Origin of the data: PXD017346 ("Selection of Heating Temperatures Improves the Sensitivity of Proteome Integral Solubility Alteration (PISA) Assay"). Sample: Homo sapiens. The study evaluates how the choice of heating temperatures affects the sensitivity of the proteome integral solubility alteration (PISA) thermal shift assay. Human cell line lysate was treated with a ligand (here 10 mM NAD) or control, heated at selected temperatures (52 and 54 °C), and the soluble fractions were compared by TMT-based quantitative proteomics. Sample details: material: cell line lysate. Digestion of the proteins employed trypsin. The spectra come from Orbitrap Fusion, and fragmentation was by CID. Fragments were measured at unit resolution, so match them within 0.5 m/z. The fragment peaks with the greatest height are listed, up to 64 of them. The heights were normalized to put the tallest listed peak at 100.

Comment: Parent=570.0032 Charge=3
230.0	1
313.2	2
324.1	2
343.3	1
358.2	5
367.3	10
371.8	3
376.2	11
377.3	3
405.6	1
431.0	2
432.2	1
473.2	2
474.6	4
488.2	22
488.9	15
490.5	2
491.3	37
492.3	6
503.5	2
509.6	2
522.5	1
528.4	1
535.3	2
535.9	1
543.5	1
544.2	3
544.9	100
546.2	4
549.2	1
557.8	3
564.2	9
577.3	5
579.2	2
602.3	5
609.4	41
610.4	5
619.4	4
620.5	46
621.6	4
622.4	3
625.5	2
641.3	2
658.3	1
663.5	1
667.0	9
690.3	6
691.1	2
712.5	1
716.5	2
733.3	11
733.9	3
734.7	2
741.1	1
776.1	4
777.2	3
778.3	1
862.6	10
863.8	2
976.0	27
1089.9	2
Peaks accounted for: y(1) +K(+229.16) 376.2 | y(2) +D 491.3 | y(3) +E 620.5 | y(4) +L 733.3 | y(4)++ 367.3 | y(7)++ +GDI 509.6 | b(3) +(+229.16)-IYA 577.3 | b(4) +I 690.3 | b(6) +GD 862.6 | b(8)++ +IL 544.9 | b(9)++ +E 609.4 | b(10)++ +D 667.0 | b(7)++ or b(2)-H2O 488.2 | p-H2O+++ 564.2 | y(1) M+1 377.3 | y(2) M+1 492.3 | y(3) M+1 621.6
ID: (+229.16)-IYAIGDILEDK(+229.16), probability 99%
Precursor error: +1.0 ppm
Intensity explained: 71%
From protein: Thioredoxin reductase 1, cytoplasmic (TXNRD1, Q16881)
Protein positions: 479-489
Organism: Homo sapiens
Neutral mass: 1706.988 Da
Order not shown by the fragments: I1-A3, G5-D6